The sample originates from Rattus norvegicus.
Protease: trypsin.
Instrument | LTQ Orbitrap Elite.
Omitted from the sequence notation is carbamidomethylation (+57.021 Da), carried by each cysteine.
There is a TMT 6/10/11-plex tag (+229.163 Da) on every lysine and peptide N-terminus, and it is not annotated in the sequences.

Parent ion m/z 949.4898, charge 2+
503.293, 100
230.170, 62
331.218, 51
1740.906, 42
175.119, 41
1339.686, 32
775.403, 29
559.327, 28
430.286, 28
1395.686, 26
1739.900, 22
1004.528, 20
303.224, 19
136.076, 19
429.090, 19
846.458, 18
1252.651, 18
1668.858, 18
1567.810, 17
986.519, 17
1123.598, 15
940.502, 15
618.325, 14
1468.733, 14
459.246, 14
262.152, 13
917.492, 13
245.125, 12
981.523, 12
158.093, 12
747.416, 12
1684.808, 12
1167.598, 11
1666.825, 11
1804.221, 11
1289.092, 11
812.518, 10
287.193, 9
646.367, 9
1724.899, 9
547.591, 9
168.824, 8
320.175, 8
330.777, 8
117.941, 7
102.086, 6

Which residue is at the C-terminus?
R, that is, arginine.

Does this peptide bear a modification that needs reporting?
The answer is no.

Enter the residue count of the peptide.
It contains 15 residues.

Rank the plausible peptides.
1. TVESEAASYLDQISR: almost certain, 99%

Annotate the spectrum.
175.119 [y1], 262.152 [y2], 503.293 [y4], 618.325 [y5], 331.218 [b1], 430.286 [b2], 559.327 [b3], 646.367 [b4], 775.403 [b5], 917.492 [b7], 1004.528 [b8], 1395.686 [b11], 158.093 [y1-NH3], 245.125 [y2-NH3], 303.224 [a1], 136.076 [Y immonium], 230.170 [cleaved tag]

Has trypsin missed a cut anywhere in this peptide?
Count: 0.

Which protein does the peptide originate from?
Amine oxidase (Q7TP38), residues 169 to 183; it is shared, with other genes numbering 2.